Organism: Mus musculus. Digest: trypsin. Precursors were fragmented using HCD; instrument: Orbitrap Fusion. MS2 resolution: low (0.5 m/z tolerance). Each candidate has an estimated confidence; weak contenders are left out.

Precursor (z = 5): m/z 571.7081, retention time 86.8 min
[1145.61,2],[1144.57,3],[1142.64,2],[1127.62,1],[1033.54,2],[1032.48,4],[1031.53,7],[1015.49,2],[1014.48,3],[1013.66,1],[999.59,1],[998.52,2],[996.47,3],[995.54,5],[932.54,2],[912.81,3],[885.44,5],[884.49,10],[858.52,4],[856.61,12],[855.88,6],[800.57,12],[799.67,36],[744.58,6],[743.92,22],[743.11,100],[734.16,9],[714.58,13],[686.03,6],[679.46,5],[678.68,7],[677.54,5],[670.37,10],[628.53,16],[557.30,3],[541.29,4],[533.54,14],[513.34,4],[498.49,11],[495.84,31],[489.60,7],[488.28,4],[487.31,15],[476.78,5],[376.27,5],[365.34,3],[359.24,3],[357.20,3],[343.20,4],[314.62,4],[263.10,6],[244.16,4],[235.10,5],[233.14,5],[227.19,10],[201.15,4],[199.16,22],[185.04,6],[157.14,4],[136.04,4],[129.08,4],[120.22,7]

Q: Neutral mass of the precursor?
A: 2853.504 Da, where the mass equals 5 times (m/z − 1.00728).

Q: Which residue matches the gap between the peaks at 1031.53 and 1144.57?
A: The gap amounts to 113.04; the matching residue is leucine or isoleucine (L/I) at residue mass 113.08.

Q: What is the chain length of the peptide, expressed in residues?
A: Residues: 25.

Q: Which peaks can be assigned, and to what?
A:
- 487.31: y4
- 244.16: y4++
- 365.34: y6++
- 858.52: y7
- 995.54: y8
- 498.49: y8++
- 1142.64: y9
- 628.53: y10++
- 495.84: y13+++
- 799.67: y14++
- 533.54: y14+++
- 185.04: b2
- 541.29: b5
- 670.37: b6
- 884.49: b8
- 1031.53: b9
- 1144.57: b10
- 129.08: y1-H2O
- 1014.48: b9-NH3
- 157.14: a2
- 513.34: a5
- 714.58: y12++ or b13++
- 734.16: b14-H2O++ or y13-H2O++
- 743.11: b14++ or y13++
- 120.22: imm F
- 488.28: y4 isotope
- 885.44: b8 isotope
- 996.47: y8 isotope
- 1015.49: b9-NH3 isotope
- 1032.48: b9 isotope
- 1145.61: b10 isotope

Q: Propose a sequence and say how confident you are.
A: LALENEVDFILLGGDLFHENKPSRK
Match probability: 99%

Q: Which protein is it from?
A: Double-strand break repair protein MRE11 (Mre11, Q61216), residues 46 to 70.

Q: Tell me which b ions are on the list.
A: b2, b5, b6, b8, b9 and b10.

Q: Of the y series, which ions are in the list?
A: y4, y6, y7, y8, y9, y10, y13 and y14.